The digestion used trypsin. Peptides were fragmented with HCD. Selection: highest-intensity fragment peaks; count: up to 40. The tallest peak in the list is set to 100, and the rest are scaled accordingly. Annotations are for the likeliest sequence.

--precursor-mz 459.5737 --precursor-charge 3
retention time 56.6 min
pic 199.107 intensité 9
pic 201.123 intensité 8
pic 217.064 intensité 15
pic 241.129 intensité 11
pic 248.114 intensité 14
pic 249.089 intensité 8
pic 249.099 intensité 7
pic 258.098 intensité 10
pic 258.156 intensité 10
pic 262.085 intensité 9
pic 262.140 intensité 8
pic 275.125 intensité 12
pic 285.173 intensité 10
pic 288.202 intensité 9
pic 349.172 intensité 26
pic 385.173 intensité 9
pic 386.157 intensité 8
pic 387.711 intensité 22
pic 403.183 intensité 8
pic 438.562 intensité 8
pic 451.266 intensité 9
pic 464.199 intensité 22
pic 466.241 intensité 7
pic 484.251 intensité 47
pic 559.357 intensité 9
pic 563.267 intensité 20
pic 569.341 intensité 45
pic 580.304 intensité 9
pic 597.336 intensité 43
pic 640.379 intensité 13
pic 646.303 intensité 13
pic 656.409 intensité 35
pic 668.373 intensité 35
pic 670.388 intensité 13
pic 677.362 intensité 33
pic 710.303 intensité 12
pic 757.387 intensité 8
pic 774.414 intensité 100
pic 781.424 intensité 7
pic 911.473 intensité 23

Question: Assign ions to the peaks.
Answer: y6 at 774.414 | y5 at 677.362 | y7 at 911.473 | y6 2+ at 387.711 | y4 at 580.304 | y3 at 451.266 | y6-NH3 at 757.387 | internal QHH at 403.183 | b2 at 201.123 | b4 at 466.241

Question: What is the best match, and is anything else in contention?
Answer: TVQHHPPEIYR
Reliability: very high, 99%
Other contenders: none in contention
Probably mixed in: TRPELAM(ox)VDSDK, 3+, precursor 459.89. Ions: b2 at 258.156 | y2 at 262.140 | y3 at 349.172 | y4 at 464.199 | b4 at 484.251 | y5 at 563.267 | b5 at 597.336 | b6 at 668.373 | y6 at 710.303